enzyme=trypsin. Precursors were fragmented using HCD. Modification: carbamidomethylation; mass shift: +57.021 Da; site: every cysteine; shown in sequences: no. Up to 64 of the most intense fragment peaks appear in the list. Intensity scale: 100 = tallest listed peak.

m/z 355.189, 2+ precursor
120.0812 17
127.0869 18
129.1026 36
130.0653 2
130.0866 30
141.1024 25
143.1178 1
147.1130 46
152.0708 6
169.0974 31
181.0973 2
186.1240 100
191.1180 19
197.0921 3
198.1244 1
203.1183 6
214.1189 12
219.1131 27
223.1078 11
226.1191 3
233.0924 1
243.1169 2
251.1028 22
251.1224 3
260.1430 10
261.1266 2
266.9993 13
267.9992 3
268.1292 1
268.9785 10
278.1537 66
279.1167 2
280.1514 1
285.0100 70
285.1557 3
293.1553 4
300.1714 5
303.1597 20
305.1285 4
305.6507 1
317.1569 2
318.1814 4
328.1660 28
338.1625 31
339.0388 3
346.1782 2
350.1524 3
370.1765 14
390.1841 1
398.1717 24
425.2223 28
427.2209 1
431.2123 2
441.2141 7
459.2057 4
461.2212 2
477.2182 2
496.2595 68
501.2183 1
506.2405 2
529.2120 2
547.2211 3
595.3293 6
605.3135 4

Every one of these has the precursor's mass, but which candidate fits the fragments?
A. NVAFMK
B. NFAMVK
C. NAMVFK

Answer: A, NVAFMK.

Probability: 0.98
Peak annotations: 147.11: y1, 278.15: y2, 425.22: y3, 496.26: y4, 595.33: y5, 214.12: b2, 285.16: b3, 129.10: y1-H2O, 130.09: y1-NH3, 260.14: y2-H2O, 261.13: y2-NH3, 197.09: b2-NH3, 268.13: b3-NH3, 186.12: a2, 191.12: internal AF-CO, 219.11: internal AF, 251.12: internal FM-CO, 279.12: internal FM, 318.18: internal VAF, 350.15: internal AFM, 120.08: imm F